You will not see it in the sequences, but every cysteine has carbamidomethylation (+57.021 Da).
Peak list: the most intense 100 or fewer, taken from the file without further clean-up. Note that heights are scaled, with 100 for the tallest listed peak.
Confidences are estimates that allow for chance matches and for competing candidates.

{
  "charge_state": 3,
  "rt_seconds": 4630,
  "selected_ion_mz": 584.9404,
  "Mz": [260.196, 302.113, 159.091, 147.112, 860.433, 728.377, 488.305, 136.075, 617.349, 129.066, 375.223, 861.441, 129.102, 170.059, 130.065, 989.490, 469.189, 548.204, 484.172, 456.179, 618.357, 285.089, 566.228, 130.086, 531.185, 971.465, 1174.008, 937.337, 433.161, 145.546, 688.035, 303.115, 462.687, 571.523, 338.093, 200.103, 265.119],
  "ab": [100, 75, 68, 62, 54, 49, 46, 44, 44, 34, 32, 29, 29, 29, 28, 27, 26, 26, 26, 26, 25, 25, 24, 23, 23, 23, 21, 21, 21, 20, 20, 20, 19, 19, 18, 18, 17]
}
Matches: {"WDYTAQQDQELDIK": 0.99}
Modifications: none | Monoisotopic mass: 1751.8002 Da | Error: -0.5 ppm | Bonds covered: 8 of 13 | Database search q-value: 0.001 | Protein: Cytoplasmic protein NCK2 (NCK2, O43639) | Organism: Homo sapiens
Annotated peaks: y_1-18 129.102, y_1-17 130.086, immonium Y 136.075, y_1 147.112, immonium W 159.091, internal-AQ 200.103, y_2 260.196, internal-YT 265.119, b_2 302.113, b_2 isotope 303.115, y_3 375.223, y_4 488.305, b_4 566.228, y_5 617.349, y_5 isotope 618.357, y_6-17 728.377, y_7 860.433, y_7 isotope 861.441, y_8-17 971.465

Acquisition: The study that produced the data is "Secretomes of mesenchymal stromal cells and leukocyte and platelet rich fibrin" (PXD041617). Species: Homo sapiens. Sample details: material: L-PRF conditioned medium; extract: conditioned medium, 3 kDa ultrafiltration. The sample was digested using trypsin. Instrument used: LTQ Orbitrap Elite. Fragmentation used: HCD.